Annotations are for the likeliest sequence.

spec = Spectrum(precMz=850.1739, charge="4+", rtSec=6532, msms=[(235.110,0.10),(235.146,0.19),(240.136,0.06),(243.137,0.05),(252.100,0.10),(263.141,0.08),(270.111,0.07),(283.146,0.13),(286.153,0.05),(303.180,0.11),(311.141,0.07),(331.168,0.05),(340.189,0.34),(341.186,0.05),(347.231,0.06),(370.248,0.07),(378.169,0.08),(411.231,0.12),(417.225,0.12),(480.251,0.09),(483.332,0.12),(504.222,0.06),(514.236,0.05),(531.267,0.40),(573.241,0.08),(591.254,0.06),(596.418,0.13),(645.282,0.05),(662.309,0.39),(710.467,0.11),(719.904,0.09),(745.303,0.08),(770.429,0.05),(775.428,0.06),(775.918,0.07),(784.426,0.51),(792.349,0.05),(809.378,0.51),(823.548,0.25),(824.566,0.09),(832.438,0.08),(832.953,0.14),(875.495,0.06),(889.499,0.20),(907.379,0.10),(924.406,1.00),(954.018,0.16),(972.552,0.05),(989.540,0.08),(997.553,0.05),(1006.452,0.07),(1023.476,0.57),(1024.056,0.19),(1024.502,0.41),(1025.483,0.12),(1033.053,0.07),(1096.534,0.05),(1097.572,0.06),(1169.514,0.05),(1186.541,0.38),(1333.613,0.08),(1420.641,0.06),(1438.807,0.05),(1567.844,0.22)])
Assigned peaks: y7 = 924.406; y8 = 1023.476; y6 = 809.378; b13^2+ = 784.426; y4 = 531.267; y5 = 662.309; y9 = 1186.541; internal EPL = 340.189; b7 = 823.548; b13 = 1567.844; b15^2+ = 889.499; b18-H2O^2+ = 1024.056; internal YV-CO = 235.146; b16^2+ = 954.018; b14^2+ = 832.953; b5 = 596.418; internal FY-CO = 283.146; y3 = 417.225; b4 = 483.332; b6 = 710.467; y2 = 303.180; y7-NH3 = 907.379; internal SF = 235.110; b12^2+ = 719.904; y10 = 1333.613; internal YV = 263.141; b17^2+ = 989.540; internal YVD = 378.169; b3 = 370.248; y8-NH3 = 1006.452; b18^2+ = 1033.053; b13-NH3^2+ = 775.918; internal FY = 311.141; y11 = 1420.641; b19-H2O^2+ = 1097.572; b13-H2O^2+ = 775.428; y4-NH3 = 514.236; y6-NH3 = 792.349; b12 = 1438.807; y9-NH3 = 1169.514; y2-NH3 = 286.153; internal LE = 243.137; y5-NH3 = 645.282
Likeliest peptide: IAK[Carbamidomethyl]LLNIKNDEEEPLEASFYVDFMNNQR (0.30) / [Carbamidomethyl]-IAKLLNIKNDEEEPLEASFYVDFMNNQR (0.10)

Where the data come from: Sample origin: Bombyx mori. Recorded for this sample: material: whole animal; time: egg, freshly laid (white); stage: egg. Digest: trypsin. Precursors were fragmented using HCD; instrument: Orbitrap Exploris 480.